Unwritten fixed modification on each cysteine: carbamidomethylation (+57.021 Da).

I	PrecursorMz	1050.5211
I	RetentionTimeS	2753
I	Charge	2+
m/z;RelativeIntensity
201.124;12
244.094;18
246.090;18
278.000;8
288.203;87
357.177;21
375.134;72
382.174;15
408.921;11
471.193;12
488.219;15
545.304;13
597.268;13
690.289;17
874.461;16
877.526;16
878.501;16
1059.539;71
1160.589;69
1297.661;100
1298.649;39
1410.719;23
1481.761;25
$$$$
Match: MNELMALHTGQSLEQIER (99%)
Monoisotopic mass: 2099.0140 Da; Precursor mass error: +6.5 ppm; Share of listed intensity explained: 71%; Bond coverage: 10 of 17; Precursor neutral mass: 2099.028 Da; Residues whose order the peaks leave open: M1-N2, G10-Q11, S12-E14, Q15-R18
Peak labels: y11 (1297.661); b3 (375.134); y9 (1059.539); y10 (1160.589); y13 (1481.761); y12 (1410.719); internal NEL (357.177); b2 (246.090); internal NE (244.094); b6 (690.289); y7 (874.461); b4 (488.219); y4 (545.304); internal SL (201.124); b4-NH3 (471.193)

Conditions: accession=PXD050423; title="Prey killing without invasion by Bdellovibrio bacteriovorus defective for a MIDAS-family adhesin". The sample: organism: Escherichia coli prey with Bdellovibrio bacteriovorus predator; strain: B. bacteriovorus HD100 Δbd0875 on E. coli S17-1; material: empty bdelloplasts enriched by Percoll gradient; genotype: predator deletion of bd0875 (MIDAS adhesin). Cleaved with trypsin. Instrument: Q Exactive, HCD.